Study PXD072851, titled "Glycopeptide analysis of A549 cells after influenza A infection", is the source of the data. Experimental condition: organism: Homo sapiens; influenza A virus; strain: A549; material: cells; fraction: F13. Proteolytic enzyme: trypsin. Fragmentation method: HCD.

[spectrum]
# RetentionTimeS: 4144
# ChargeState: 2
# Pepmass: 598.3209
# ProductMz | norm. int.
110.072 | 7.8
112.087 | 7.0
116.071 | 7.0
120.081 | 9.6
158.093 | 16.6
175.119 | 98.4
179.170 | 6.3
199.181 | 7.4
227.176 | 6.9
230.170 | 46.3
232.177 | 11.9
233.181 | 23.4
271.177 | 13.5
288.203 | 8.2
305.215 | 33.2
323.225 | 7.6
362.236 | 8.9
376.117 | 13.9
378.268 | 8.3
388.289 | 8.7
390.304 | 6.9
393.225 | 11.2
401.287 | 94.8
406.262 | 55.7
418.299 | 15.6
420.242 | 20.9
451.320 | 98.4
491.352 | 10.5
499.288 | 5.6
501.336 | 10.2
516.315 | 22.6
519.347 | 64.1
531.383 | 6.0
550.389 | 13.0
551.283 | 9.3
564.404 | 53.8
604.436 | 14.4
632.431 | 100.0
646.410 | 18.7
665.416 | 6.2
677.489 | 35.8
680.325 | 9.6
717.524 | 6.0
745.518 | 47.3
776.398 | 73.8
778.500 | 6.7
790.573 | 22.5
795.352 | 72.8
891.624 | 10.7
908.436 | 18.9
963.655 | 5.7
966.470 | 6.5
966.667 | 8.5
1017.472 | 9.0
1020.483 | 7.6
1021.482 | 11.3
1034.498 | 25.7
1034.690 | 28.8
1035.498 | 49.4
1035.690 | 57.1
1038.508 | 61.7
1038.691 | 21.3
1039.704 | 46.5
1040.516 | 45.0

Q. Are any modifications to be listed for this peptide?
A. Yes, as follows: a TMTpro tag on the N-terminus.

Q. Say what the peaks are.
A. 112.087 imm R-NH3, 158.093 y1-NH3, 175.119 y1, 271.177 y2-NH3, 288.203 y2, 305.215 whole tag, 376.117 MED internal, 401.287 y3, 420.242 b1, 499.288 y4-NH3, 516.315 y4, 551.283 b2, 680.325 b3, 776.398 y6, 795.352 b4, 908.436 b5

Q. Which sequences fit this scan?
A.
1. [TMTpro]-DMEDLLR: 99%